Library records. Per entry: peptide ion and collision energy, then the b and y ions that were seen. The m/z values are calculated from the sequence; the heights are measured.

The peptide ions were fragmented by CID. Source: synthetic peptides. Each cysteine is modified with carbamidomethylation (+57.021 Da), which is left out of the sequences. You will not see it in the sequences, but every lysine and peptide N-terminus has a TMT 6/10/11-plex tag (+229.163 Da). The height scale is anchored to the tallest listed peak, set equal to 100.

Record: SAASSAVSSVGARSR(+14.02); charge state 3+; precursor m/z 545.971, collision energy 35
189.135; 6 [y1]
252.156; 1 [y4 2+]
276.167; 5 [y2]
280.667; 4 [y5 2+]
317.202; 7 [b1]
330.201; 5 [y6 2+]
373.717; 6 [y7 2+]
388.239; 9 [b2]
417.233; 11 [y8 2+]
432.268; 2 [y3]
459.276; 11 [b3]
466.767; 7 [y9 2+]
502.286; 5 [y10 2+]
503.305; 4 [y4]
560.326; 17 [y5]
589.318; 8 [y12 2+]
624.836; 12 [y13 2+]
633.341; 17 [b5]
659.395; 7 [y6]
660.355; 17 [y14 2+]
680.873; 18 [b13 2+]
704.378; 100 [b6]
724.389; 17 [b14 2+]
746.427; 6 [y7]
803.446; 27 [b7]
833.459; 9 [y8]
890.478; 5 [b8]
932.527; 1 [y9]
977.510; 2 [b9]

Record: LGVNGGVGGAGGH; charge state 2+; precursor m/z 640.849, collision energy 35
213.098; 21 [y2]
270.120; 6 [y3]
277.638; 1 [y7 2+]
341.157; 2 [y4]
343.254; 15 [b1]
398.178; 10 [y5]
400.276; 13 [b2]
441.215; 8 [y11 2+]
455.200; 17 [y6]
499.344; 31 [b3]
554.268; 13 [y7]
611.290; 41 [y8]
613.387; 44 [b4]
668.311; 10 [y9]
670.409; 25 [b5]
782.354; 19 [y10]
826.498; 24 [b7]
881.422; 9 [y11]
883.520; 33 [b8]
938.444; 23 [y12]
940.541; 6 [b9]
1011.578; 37 [b10]
1068.600; 100 [b11]
1125.621; 15 [b12]

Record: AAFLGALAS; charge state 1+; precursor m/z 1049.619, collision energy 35
372.244; 6 [b2]
519.313; 14 [b3]
531.314; 1 [y6]
632.397; 16 [b4]
689.418; 18 [b5]
760.456; 56 [b6]
873.540; 74 [b7]
944.577; 100 [b8]

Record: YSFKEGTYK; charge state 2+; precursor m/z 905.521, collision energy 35
376.276; 32 [y1]
393.234; 15 [b1]
413.729; 1 [y5 2+]
480.266; 9 [b2]
539.339; 15 [y2]
557.321; 1 [b5 2+]
592.358; 9 [y6 2+]
627.334; 15 [b3]
636.355; 5 [b7 2+]
640.387; 7 [y3]
665.892; 10 [y7 2+]
697.408; 69 [y4]
709.408; 43 [y8 2+]
717.887; 15 [b8 2+]
826.451; 100 [y5]
984.592; 29 [b4]
1113.635; 52 [b5]
1170.656; 6 [b6]
1183.709; 21 [y6]
1271.704; 17 [b7]
1330.777; 10 [y7]
1417.809; 22 [y8]
1434.767; 14 [b8]

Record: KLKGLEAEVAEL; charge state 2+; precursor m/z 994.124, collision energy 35
587.428; 5 [b1]
678.963; 31 [b6 2+]
700.512; 5 [b2]
714.481; 17 [b7 2+]
779.003; 100 [b8 2+]
828.537; 76 [b9 2+]
864.055; 48 [b10 2+]
928.577; 97 [b11 2+]
930.478; 4 [y9]
1057.770; 3 [b3]
1114.792; 1 [b4]
1227.876; 2 [b5]
1287.736; 2 [y10]
1356.918; 2 [b6]
1400.820; 4 [y11]
1427.955; 1 [b7]
1556.998; 1 [b8]

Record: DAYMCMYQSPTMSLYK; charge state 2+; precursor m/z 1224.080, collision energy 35
345.197; 7 [b1]
376.276; 57 [y1]
416.234; 8 [b2]
539.339; 17 [y2]
578.318; 2 [y8 2+]
579.298; 22 [b3]
652.423; 10 [y3]
710.338; 21 [b4]
739.455; 23 [y4]
869.414; 4 [y12 2+]
870.369; 46 [b5]
934.934; 2 [y13 2+]
971.543; 14 [y6]
1001.409; 42 [b6]
1016.466; 3 [y14 2+]
1051.985; 11 [y15 2+]
1068.596; 100 [y7]
1155.628; 76 [y8]
1164.473; 58 [b7]
1283.687; 22 [y9]
1292.531; 59 [b8]
1379.563; 39 [b9]
1446.750; 32 [y10]
1476.616; 4 [b10]
1577.791; 23 [y11]
1708.704; 8 [b12]
1737.821; 20 [y12]
1795.736; 4 [b13]
1868.862; 13 [y13]
1908.820; 4 [b14]

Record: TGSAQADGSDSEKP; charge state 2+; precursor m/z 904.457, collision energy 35
473.328; 8 [y2]
475.271; 6 [b3]
546.308; 6 [b4]
602.371; 17 [y3]
674.367; 3 [b5]
689.403; 25 [y4]
745.404; 17 [b6]
804.430; 11 [y5]
846.926; 100 [b13 2+]
860.431; 72 [b7]
948.484; 31 [y7]
1063.510; 3 [y8]
1119.512; 22 [b10]
1134.548; 3 [y9]
1206.544; 8 [b11]
1335.586; 8 [b12]

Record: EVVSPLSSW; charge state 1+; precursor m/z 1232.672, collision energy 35
359.213; 15 [b1]
458.281; 39 [b2]
557.350; 69 [b3]
589.298; 11 [y5]
644.382; 100 [b4]
676.330; 6 [y6]
741.434; 5 [b5]
854.518; 51 [b6]
874.467; 2 [y8]
941.551; 53 [b7]
1028.583; 46 [b8]